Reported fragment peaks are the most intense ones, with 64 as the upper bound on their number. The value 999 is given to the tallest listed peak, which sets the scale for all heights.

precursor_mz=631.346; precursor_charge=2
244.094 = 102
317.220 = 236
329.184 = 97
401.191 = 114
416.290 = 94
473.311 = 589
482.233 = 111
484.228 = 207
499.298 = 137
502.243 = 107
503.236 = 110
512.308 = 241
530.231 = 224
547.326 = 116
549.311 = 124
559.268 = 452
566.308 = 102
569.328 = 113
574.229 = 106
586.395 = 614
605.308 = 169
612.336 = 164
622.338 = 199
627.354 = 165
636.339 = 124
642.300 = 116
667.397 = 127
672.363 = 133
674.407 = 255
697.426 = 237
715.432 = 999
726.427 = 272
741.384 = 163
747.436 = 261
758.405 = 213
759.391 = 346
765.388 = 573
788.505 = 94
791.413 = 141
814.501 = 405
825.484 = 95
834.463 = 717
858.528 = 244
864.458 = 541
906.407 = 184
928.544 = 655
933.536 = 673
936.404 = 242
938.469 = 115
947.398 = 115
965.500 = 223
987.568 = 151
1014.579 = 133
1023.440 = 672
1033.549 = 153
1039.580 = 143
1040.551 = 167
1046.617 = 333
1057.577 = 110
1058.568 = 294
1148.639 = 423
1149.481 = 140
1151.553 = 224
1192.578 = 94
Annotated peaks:
y3 +IGK 317.22
y4 +V 416.29
y5 +G 473.31
y6 +L 586.40
y7 +E 715.43
y8 +V 814.50
y9 +N 928.54
y10 +E 1057.58
b10 1058.57
y7-H2O 697.43
y10-H2O 1039.58
b5-NH3 530.23
b10-H2O 1040.55
parent-H2O^2 622.34
Interpretation: GFENVELGVIGK
Match probability: 99%
Could also be: none
Bond coverage: 9 of 11
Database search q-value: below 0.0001
From protein: Protein FAM177A1 (FAM177A1, Q8N128)
Location: 38-49
Precursor neutral mass: 1260.677 Da
Residues the ladder does not order: G1-F2, G11-K12

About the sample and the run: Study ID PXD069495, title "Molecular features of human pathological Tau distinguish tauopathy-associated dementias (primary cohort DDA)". Sample source (organism): Homo sapiens. Recorded for this sample: material: cerebral cortex; clinical group: Alzheimer disease; extract: sarkosyl-insoluble fraction. Digestion of the proteins employed trypsin. The experiment used timsTOF Pro as its mass spectrometer.